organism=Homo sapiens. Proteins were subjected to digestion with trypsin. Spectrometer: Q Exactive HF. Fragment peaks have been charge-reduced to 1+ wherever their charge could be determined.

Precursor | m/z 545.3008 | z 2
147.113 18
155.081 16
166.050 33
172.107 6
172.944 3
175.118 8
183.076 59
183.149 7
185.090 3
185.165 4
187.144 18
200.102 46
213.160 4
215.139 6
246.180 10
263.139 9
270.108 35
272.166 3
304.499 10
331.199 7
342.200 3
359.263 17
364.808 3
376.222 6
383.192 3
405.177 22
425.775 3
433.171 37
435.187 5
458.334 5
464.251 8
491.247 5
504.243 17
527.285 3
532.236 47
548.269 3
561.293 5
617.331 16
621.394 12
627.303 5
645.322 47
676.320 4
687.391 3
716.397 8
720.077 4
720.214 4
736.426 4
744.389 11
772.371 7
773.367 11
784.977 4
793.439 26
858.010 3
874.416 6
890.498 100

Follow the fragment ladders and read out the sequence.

The precursor sits at m/z 545.3008 with charge 2+, so the neutral mass is 1088.587 Da.

y-ion ladder, read starting at the C-terminus, from H2O plus a proton (19.018):
y1 147.113: +128.095 = K
y2 246.180: +99.067 = V
y3 359.263: +113.083 = L/I
y4 458.334: +99.071 = V
y5 621.394: +163.060 = Y
y6 736.426: +115.032 = D
y7 793.439: +57.013 = G
y8 890.498: +97.059 = P
Gap between the last y ion and the whole peptide (MH+): 199.10 = a gap that fits A + Q (order open)

From these steps alone: <199.10>PGDYVLVK. Leu and Ile weigh the same, so both are written L.

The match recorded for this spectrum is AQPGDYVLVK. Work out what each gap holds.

199.10 = AQ (calculated 199.096)
Peptide mass: 1088.587 Da (calculated).

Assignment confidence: 99%
Peak labels:
147.113,y1+
172.107,a2+
183.076,b2-NH3+
200.102,b2+
246.180,y2+
270.108,internal-PGD
359.263,y3+
376.222,internal-YVL
433.171,internal-PGDY
435.187,internal-GDYV
458.334,y4+
491.247,internal-DYVL
532.236,internal-PGDYV
621.394,y5+
645.322,internal-PGDYVL
736.426,y6+
793.439,y7+
890.498,y8+